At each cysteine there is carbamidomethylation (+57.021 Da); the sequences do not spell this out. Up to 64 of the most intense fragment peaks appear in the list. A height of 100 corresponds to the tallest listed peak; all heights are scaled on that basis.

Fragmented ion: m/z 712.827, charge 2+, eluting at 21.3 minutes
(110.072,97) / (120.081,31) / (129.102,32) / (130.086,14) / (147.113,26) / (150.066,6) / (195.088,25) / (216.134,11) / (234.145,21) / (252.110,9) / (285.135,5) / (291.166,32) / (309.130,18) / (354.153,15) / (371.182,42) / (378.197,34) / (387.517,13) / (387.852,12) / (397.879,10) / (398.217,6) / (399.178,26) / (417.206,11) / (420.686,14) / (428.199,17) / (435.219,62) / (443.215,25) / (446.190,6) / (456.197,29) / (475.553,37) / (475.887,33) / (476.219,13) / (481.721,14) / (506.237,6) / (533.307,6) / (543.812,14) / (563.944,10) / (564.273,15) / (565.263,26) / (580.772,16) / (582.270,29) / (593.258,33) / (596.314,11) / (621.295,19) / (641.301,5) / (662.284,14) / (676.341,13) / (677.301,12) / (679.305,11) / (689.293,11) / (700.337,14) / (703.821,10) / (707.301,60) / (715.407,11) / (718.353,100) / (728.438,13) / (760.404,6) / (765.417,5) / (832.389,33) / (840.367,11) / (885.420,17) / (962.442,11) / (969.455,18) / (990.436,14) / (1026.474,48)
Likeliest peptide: GGFHGHNPWGSGSK - firm
Modifications: none
Calculated monoisotopic mass: 1423.6381 Da
Explained intensity: 73%
Protein's organism: Dreissena polymorpha
Precursor neutral mass: 1423.639 Da
Order taken from the database: G1-F3
Fragment annotation: 718.35 y7, 110.07 Imm-H, 435.22 y5, 707.30 b7, 1026.47 y10, 371.18 a4, 378.20 y4, 593.26 b6, 832.39 y8, 129.10 y1-H2O, 291.17 y3, 120.08 Imm-F, 582.27 y11 2+, 456.20 b5, 399.18 b4, 147.11 y1, 565.26 a6, 195.09 int(HG), 234.15 y2, 621.30 y6, 969.46 y9, 309.13 int(GHN), 354.15 b7 2+, 990.44 b9, 700.34 y7-H2O, 130.09 y1-NH3, 476.22 y9-H2O 2+, 216.13 y2-H2O, 417.21 y5-H2O, 689.29 b7-H2O, 679.31 a7, 962.44 a9, 703.82 parent-H2O 2+, 252.11 int(HN), 446.19 int(HGHN), 285.14 int(FH)

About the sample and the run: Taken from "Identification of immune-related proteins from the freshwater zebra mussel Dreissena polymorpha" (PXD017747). This one is from Dreissena polymorpha. The peptides result from digestion with trypsin. Acquisition was done on Q Exactive HF.